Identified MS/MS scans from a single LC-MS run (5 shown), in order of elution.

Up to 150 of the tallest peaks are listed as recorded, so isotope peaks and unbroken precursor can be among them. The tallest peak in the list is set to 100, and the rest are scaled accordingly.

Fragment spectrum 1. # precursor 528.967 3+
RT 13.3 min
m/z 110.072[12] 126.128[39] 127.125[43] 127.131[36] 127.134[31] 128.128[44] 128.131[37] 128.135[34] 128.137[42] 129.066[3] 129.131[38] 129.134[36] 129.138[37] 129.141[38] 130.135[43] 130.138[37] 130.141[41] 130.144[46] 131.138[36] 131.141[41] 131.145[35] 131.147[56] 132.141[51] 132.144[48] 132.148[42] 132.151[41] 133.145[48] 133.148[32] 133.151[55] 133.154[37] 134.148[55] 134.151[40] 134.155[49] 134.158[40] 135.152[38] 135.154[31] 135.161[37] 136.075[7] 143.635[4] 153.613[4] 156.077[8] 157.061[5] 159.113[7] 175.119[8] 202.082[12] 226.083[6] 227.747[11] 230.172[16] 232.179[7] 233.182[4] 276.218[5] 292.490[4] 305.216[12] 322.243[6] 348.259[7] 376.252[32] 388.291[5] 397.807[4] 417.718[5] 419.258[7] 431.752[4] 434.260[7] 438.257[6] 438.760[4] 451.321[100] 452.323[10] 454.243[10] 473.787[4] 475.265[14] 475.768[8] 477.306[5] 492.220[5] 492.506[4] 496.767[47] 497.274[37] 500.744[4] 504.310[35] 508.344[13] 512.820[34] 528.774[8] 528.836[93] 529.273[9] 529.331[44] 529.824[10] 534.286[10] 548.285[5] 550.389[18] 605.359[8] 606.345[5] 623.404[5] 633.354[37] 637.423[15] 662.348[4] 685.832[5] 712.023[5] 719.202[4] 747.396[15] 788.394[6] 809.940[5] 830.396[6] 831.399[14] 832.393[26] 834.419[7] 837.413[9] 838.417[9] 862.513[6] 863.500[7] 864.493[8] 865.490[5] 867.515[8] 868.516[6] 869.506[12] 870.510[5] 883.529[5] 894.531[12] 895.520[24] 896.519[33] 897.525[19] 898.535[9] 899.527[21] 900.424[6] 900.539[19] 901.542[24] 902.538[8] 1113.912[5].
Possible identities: {"[TMTpro]-AQENSNSVK[TMTpro]": "99%"}
Labelled peaks:
451.321 → y1+
550.389 → y2+
637.423 → y3+
376.252 → b1+
504.310 → b2+
633.354 → b3+
747.396 → b4+
348.259 → a1+
605.359 → a3+
305.216 → cleaved tag
126.128 → reporter
127.125 → reporter
127.131 → reporter
127.134 → reporter
128.128 → reporter
128.131 → reporter
128.135 → reporter
128.137 → reporter
129.131 → reporter
129.134 → reporter
129.138 → reporter
129.141 → reporter
130.135 → reporter
130.138 → reporter
130.141 → reporter
130.144 → reporter
131.138 → reporter
131.141 → reporter
131.145 → reporter
131.147 → reporter
132.141 → reporter
132.144 → reporter
132.148 → reporter
132.151 → reporter
133.145 → reporter
133.148 → reporter
133.151 → reporter
133.154 → reporter
134.148 → reporter
134.151 → reporter
134.155 → reporter
134.158 → reporter
135.152 → reporter
135.154 → reporter
135.161 → reporter
452.323 → y1+ 13C

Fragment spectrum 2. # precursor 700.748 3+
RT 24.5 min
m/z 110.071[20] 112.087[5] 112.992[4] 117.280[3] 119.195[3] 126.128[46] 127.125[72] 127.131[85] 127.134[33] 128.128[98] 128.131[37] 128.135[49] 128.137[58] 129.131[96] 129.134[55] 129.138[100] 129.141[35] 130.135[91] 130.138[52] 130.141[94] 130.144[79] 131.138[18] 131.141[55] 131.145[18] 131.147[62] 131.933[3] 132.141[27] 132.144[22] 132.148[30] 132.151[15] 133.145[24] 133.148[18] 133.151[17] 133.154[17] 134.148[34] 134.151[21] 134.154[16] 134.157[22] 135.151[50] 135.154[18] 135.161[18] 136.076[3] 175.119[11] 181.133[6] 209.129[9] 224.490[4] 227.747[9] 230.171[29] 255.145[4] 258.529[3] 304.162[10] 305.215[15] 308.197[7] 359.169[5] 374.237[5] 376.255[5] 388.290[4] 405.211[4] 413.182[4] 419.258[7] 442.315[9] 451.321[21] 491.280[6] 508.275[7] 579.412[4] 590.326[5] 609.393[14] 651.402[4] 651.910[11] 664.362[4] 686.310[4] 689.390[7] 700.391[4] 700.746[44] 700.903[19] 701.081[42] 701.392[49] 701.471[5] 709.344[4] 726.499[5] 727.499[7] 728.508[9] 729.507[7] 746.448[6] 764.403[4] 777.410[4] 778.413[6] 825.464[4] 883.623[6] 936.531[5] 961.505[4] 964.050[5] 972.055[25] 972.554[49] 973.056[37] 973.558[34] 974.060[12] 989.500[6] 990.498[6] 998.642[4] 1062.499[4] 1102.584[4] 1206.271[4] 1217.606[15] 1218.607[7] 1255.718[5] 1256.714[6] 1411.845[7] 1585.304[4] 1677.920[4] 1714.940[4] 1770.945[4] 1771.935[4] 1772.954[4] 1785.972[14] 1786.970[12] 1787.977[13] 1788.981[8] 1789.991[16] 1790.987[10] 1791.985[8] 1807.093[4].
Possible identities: {"[TMTpro]-NGGGVGGGELDK[TMTpro]K[TMTpro]": "99%"}
Labelled peaks:
451.321 → y1+
883.623 → y2+
442.315 → y2++
998.642 → y3+
1411.845 → y8+
419.258 → b1+
590.326 → b4+
689.390 → b5+
989.500 → b9+
1102.584 → b10+
1217.606 → b11+
825.464 → b12++
961.505 → a9+
700.746 → precursor+++
305.215 → cleaved tag
126.128 → reporter
127.125 → reporter
127.131 → reporter
127.134 → reporter
128.128 → reporter
128.131 → reporter
128.135 → reporter
128.137 → reporter
129.131 → reporter
129.134 → reporter
129.138 → reporter
129.141 → reporter
130.135 → reporter
130.138 → reporter
130.141 → reporter
130.144 → reporter
131.138 → reporter
131.141 → reporter
131.145 → reporter
131.147 → reporter
132.141 → reporter
132.144 → reporter
132.148 → reporter
132.151 → reporter
133.145 → reporter
133.148 → reporter
133.151 → reporter
133.154 → reporter
134.148 → reporter
134.151 → reporter
134.154 → reporter
134.157 → reporter
135.151 → reporter
135.154 → reporter
135.161 → reporter
701.081 → precursor+++ 13C
990.498 → b9+ 13C
1218.607 → b11+ 13C

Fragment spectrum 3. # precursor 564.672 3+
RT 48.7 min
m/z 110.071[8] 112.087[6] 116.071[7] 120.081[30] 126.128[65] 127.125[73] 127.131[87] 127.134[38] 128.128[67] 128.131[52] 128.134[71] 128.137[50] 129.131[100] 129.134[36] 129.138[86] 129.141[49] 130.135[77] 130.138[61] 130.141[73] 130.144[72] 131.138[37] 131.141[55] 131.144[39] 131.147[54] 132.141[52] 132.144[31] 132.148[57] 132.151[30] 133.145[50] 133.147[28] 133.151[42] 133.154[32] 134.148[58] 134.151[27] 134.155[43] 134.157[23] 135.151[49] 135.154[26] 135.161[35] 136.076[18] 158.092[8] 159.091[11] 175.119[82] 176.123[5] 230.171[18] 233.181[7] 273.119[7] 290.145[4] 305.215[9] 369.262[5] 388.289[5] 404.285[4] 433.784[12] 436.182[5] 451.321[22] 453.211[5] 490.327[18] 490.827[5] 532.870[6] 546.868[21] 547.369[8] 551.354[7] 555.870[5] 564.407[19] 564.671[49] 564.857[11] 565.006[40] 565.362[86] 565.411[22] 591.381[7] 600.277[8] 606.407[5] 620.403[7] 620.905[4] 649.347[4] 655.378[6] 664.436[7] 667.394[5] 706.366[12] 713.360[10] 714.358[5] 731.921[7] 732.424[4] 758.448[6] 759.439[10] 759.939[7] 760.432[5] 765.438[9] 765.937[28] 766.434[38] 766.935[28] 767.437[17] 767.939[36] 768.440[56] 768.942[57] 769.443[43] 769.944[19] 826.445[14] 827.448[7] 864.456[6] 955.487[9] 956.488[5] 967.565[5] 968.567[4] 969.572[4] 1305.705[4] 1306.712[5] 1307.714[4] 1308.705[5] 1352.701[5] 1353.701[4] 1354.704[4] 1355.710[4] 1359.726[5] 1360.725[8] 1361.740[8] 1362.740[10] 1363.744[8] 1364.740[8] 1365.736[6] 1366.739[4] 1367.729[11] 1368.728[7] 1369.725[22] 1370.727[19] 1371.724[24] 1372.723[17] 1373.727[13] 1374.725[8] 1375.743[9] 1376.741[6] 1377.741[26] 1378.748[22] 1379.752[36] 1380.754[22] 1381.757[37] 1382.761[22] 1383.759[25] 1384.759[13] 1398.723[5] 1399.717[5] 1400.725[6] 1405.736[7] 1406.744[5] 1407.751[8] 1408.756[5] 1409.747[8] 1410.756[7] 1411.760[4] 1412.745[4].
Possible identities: {"[TMTpro]-K[TMTpro]EILFYDR": "99%"}
Labelled peaks:
175.119 → y1+
290.145 → y2+
453.211 → y3+
600.277 → y4+
713.360 → y5+
826.445 → y6+
955.487 → y7+
369.262 → b1++
433.784 → b2++
490.327 → b3++
546.868 → b4++
620.403 → b5++
759.439 → b7++
158.092 → y1-NH3+
273.119 → y2-NH3+
436.182 → y3-NH3+
564.671 → precursor+++
112.087 → immonium R-NH3
120.081 → immonium F
136.076 → immonium Y
305.215 → cleaved tag
126.128 → reporter
127.125 → reporter
127.131 → reporter
127.134 → reporter
128.128 → reporter
128.131 → reporter
128.134 → reporter
128.137 → reporter
129.131 → reporter
129.134 → reporter
129.138 → reporter
129.141 → reporter
130.135 → reporter
130.138 → reporter
130.141 → reporter
130.144 → reporter
131.138 → reporter
131.141 → reporter
131.144 → reporter
131.147 → reporter
132.141 → reporter
132.144 → reporter
132.148 → reporter
132.151 → reporter
133.145 → reporter
133.147 → reporter
133.151 → reporter
133.154 → reporter
134.148 → reporter
134.151 → reporter
134.155 → reporter
134.157 → reporter
135.151 → reporter
135.154 → reporter
135.161 → reporter
176.123 → y1+ 13C
490.827 → b3++ 13C
547.369 → b4++ 13C
565.006 → precursor+++ 13C
620.905 → b5++ 13C
714.358 → y5+ 13C
759.939 → b7++ 13C
827.448 → y6+ 13C
956.488 → y7+ 13C

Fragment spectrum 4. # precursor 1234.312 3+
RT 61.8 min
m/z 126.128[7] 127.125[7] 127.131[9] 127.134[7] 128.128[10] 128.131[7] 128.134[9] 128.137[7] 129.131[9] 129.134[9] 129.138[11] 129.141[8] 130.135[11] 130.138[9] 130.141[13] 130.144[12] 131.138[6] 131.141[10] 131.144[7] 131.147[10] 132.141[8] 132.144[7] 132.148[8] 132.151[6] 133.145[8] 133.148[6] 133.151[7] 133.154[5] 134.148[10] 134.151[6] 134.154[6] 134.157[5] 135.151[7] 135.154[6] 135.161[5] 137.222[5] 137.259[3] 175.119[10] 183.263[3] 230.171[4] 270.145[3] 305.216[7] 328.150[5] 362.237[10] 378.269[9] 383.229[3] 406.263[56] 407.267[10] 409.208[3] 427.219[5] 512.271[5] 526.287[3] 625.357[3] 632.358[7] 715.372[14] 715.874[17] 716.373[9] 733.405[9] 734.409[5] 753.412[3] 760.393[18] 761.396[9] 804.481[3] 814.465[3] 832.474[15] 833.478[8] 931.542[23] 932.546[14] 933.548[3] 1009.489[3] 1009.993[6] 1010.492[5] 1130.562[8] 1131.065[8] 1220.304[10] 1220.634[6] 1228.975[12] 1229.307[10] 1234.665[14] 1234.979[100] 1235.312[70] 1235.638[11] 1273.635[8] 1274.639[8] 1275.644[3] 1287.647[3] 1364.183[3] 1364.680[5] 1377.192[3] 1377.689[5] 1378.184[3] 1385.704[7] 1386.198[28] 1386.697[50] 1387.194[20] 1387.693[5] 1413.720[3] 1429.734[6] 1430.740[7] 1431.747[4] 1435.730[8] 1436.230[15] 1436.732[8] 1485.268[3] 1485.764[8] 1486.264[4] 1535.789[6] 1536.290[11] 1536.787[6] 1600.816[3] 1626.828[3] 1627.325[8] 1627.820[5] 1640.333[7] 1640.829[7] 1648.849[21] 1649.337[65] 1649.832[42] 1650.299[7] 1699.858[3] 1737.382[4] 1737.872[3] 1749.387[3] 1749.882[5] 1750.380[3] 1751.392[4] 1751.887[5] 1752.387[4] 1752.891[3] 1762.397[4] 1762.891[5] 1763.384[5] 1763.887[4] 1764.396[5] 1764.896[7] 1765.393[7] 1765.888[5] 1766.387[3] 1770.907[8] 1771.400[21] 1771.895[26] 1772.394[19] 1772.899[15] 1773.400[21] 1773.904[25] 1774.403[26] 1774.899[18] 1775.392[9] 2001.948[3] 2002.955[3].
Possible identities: {"[TMTpro]-TPETVVPTALELQPSTSTDRPVTSEPTSQATR": "90%"}
Labelled peaks:
175.119 → y1+
760.393 → y7+
1273.635 → y12+
1429.734 → y13+
715.372 → y13++
1009.489 → y19++
1385.704 → y26++
406.263 → b1+
632.358 → b3+
733.405 → b4+
832.474 → b5+
931.542 → b6+
1377.192 → y26-NH3++
814.465 → b5-H2O+
378.269 → a1+
804.481 → a5+
270.145 → PTA internal
328.150 → PET internal
383.229 → PTAL internal
427.219 → PETV internal
512.271 → PTALE internal
526.287 → PETVV internal
625.357 → PTALEL internal
305.216 → cleaved tag
126.128 → reporter
127.125 → reporter
127.131 → reporter
127.134 → reporter
128.128 → reporter
128.131 → reporter
128.134 → reporter
128.137 → reporter
129.131 → reporter
129.134 → reporter
129.138 → reporter
129.141 → reporter
130.135 → reporter
130.138 → reporter
130.141 → reporter
130.144 → reporter
131.138 → reporter
131.141 → reporter
131.144 → reporter
131.147 → reporter
132.141 → reporter
132.144 → reporter
132.148 → reporter
132.151 → reporter
133.145 → reporter
133.148 → reporter
133.151 → reporter
133.154 → reporter
134.148 → reporter
134.151 → reporter
134.154 → reporter
134.157 → reporter
135.151 → reporter
135.154 → reporter
135.161 → reporter
407.267 → b1+ 13C
715.874 → y13++ 13C
716.373 → y13++ 13C2
734.409 → b4+ 13C
761.396 → y7+ 13C
833.478 → b5+ 13C
932.546 → b6+ 13C
933.548 → b6+ 13C2
1009.993 → y19++ 13C
1010.492 → y19++ 13C2
1274.639 → y12+ 13C
1275.644 → y12+ 13C2
1377.689 → y26-NH3++ 13C
1378.184 → y26-NH3++ 13C2
1430.740 → y13+ 13C
1431.747 → y13+ 13C2

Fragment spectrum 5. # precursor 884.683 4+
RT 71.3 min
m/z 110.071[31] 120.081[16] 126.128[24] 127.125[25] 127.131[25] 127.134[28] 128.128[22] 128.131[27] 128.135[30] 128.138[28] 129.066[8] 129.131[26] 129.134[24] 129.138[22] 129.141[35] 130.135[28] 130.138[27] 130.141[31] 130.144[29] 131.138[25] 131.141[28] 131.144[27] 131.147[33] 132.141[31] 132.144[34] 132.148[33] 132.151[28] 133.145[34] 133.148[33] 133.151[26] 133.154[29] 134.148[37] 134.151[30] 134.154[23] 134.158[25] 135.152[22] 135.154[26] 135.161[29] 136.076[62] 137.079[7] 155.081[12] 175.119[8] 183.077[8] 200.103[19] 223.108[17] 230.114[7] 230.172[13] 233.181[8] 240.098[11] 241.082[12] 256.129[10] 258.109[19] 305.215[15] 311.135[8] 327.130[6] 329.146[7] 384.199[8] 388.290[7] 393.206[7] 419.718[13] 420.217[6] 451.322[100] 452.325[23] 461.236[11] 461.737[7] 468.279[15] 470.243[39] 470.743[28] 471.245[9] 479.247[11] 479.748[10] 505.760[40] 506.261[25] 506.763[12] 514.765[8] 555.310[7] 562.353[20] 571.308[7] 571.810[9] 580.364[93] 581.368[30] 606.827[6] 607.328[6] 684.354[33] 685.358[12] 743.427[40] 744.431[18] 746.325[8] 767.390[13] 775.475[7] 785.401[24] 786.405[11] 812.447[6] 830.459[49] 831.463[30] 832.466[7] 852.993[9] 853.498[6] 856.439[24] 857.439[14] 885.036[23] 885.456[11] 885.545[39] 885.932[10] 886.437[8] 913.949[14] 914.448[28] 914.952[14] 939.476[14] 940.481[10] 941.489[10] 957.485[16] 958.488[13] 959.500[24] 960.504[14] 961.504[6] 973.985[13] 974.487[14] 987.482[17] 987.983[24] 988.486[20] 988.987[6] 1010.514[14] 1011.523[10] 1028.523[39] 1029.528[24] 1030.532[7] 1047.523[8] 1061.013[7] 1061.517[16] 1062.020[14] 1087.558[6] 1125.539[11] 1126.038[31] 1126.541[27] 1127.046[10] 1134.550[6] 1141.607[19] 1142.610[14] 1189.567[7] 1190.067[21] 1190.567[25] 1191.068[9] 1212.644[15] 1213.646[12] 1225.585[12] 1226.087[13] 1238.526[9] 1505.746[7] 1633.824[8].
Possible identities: {"[TMTpro]-YSETATAIAYEQHGFFEQAQESYEK[TMTpro]": "99%"}
Labelled peaks:
451.322 → y1+
580.364 → y2+
743.427 → y3+
830.459 → y4+
959.500 → y5+
1087.558 → y6+
468.279 → b1+
555.310 → b2+
684.354 → b3+
785.401 → b4+
856.439 → b5+
957.485 → b6+
1028.523 → b7+
1141.607 → b8+
1212.644 → b9+
913.949 → b14++
987.482 → b15++
1061.013 → b16++
1125.539 → b17++
1189.567 → b18++
562.353 → y2-H2O+
812.447 → y4-H2O+
941.489 → y5-H2O+
767.390 → b4-H2O+
939.476 → b6-H2O+
1010.514 → b7-H2O+
200.103 → QA internal
230.114 → EQ-CO internal
240.098 → EQ-H2O internal
258.109 → EQ internal
311.135 → EQA-H2O internal
329.146 → EQA internal
110.071 → immonium H
120.081 → immonium F
136.076 → immonium Y
305.215 → cleaved tag
126.128 → reporter
127.125 → reporter
127.131 → reporter
127.134 → reporter
128.128 → reporter
128.131 → reporter
128.135 → reporter
128.138 → reporter
129.131 → reporter
129.134 → reporter
129.138 → reporter
129.141 → reporter
130.135 → reporter
130.138 → reporter
130.141 → reporter
130.144 → reporter
131.138 → reporter
131.141 → reporter
131.144 → reporter
131.147 → reporter
132.141 → reporter
132.144 → reporter
132.148 → reporter
132.151 → reporter
133.145 → reporter
133.148 → reporter
133.151 → reporter
133.154 → reporter
134.148 → reporter
134.151 → reporter
134.154 → reporter
134.158 → reporter
135.152 → reporter
135.154 → reporter
135.161 → reporter
137.079 → immonium Y 13C
452.325 → y1+ 13C
581.368 → y2+ 13C
685.358 → b3+ 13C
744.431 → y3+ 13C
786.405 → b4+ 13C
831.463 → y4+ 13C
832.466 → y4+ 13C2
857.439 → b5+ 13C
914.448 → b14++ 13C
914.952 → b14++ 13C2
940.481 → b6-H2O+ 13C
958.488 → b6+ 13C
960.504 → y5+ 13C
961.504 → y5+ 13C2
987.983 → b15++ 13C
988.486 → b15++ 13C2
988.987 → b15++ 13C3
1011.523 → b7-H2O+ 13C
1029.528 → b7+ 13C
1030.532 → b7+ 13C2
1061.517 → b16++ 13C
1062.020 → b16++ 13C2
1142.610 → b8+ 13C
1213.646 → b9+ 13C

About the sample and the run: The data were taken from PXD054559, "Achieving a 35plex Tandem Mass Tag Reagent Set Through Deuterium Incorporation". Species: Homo sapiens. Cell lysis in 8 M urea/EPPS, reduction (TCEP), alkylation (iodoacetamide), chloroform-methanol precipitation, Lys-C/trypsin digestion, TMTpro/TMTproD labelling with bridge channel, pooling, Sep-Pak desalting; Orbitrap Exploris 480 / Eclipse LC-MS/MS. The protein sample was treated with trypsin for digestion. The experiment used HCD for fragmentation.